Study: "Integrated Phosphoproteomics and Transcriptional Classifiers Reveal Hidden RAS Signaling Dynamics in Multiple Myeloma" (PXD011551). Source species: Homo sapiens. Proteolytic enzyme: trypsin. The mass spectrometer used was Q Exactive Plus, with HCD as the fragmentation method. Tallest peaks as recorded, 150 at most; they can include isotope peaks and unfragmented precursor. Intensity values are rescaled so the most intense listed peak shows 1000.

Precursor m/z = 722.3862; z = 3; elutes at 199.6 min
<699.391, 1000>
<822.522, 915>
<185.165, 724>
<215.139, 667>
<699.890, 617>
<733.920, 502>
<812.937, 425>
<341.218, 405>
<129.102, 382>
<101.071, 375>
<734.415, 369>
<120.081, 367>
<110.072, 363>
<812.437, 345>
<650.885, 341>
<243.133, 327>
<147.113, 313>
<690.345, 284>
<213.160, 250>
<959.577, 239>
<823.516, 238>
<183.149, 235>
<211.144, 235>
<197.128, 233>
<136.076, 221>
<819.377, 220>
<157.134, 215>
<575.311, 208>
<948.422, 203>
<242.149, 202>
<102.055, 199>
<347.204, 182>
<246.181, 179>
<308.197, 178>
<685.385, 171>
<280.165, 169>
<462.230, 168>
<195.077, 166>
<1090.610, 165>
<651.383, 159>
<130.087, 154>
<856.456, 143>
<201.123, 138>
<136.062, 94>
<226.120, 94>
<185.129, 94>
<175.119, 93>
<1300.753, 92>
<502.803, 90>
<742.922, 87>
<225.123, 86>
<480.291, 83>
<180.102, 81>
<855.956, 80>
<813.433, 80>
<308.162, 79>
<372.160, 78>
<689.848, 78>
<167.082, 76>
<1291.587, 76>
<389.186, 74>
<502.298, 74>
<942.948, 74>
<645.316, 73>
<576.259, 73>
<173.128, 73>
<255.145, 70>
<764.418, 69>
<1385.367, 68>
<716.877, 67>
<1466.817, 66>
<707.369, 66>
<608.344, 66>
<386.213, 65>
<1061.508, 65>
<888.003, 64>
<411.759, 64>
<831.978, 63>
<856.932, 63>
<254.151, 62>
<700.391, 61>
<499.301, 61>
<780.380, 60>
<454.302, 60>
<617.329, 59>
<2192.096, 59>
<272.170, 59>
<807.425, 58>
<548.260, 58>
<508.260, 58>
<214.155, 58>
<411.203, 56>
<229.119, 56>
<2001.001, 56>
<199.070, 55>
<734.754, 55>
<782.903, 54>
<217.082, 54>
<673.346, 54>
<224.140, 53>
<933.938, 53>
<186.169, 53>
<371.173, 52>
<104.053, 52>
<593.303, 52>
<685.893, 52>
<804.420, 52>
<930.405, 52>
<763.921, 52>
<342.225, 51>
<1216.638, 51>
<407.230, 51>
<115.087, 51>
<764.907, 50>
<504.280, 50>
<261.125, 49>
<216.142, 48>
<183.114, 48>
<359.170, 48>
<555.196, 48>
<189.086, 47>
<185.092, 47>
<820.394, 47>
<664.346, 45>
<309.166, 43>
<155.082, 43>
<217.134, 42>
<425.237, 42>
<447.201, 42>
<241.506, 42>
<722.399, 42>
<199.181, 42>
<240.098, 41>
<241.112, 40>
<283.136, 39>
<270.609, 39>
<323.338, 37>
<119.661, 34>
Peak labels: y1+ = 175.119 | y2+ = 272.170 | y3+ = 386.213 | y4+ = 499.301 | y7+ = 822.522 | y7++ = 411.759 | y8+ = 959.577 | y8++ = 480.291 | y9+ = 1090.610 | y11+ = 1300.753 | y11++ = 650.885 | y13++ = 782.903 | b2+ = 213.160 | b3+ = 341.218 | b4+ = 454.302 | y2-NH3+ = 255.145 | y12-H3PO4++ = 685.385 | y13-H3PO4+ = 1466.817 | y13-H3PO4++ = 733.920 | y14-H3PO4++ = 807.425 | a2+ = 185.165 | internal QLM[Oxidation] = 389.186 | Imm-Q = 101.071 | Imm-M = 104.053 | Imm-H = 110.072 | a2+ isotope = 186.169 | b3+ isotope = 342.225 | y11++ isotope = 651.383 | y12-H3PO4++ isotope = 685.893 | y13-H3PO4++ isotope = 734.415
Candidate sequences: {"VIQLM[Oxidation]PS[Phospho]PIMHPLILNPR": "confident, 99%"}
Calculated monoisotopic mass: 2164.1302 Da | Error: +3.0 ppm | Share of listed intensity explained: 32% | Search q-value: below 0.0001 | Species: Homo sapiens | Precursor neutral mass: 2164.137 Da | Residues whose order the peaks leave open: V1-I2, P6-S7, P8-I9, P12-I14